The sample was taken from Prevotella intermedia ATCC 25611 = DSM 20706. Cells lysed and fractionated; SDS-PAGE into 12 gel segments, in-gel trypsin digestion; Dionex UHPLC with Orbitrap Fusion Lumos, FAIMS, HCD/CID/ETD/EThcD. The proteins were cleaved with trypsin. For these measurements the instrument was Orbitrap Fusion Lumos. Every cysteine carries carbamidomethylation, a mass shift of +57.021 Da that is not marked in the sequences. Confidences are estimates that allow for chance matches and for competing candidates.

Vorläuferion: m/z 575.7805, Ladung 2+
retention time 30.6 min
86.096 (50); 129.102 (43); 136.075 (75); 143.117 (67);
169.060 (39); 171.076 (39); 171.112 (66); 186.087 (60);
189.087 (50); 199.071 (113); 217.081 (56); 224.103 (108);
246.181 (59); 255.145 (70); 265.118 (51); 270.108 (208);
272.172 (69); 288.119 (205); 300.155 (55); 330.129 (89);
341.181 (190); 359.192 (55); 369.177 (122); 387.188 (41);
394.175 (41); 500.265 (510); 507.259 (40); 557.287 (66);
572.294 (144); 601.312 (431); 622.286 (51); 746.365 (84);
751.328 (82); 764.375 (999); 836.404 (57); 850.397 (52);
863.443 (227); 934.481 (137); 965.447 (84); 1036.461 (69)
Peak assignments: 272.172 [y2], 500.265 [y4], 601.312 [y5], 764.375 [y6], 863.443 [y7], 934.481 [y8], 217.081 [b2], 288.119 [b3], 387.188 [b4], 255.145 [y2-NH3], 746.365 [y6-H2O], 199.071 [b2-H2O], 270.108 [b3-H2O], 369.177 [b4-H2O], 189.087 [a2], 359.192 [a4], 265.118 [int. YT], 136.075 [Y immonium]
Sequence: ESAVYTPMPR (99%)
Modifications: none
Molecular formula: C50H79N13O16S
Theoretical neutral mass: 1149.5488 Da
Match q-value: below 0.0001
Observed mass: 1149.546 Da
Residues the ladder does not order: E1-S2, P7-M8, P9-R10
Likely interfering peptide: LGEVEDLSCK (2+), giving 171.112 [b2], 300.155 [b3], 394.175 [y3], 507.259 [y4], 622.286 [y5], 751.328 [y6], 850.397 [y7], 1036.461 [y9]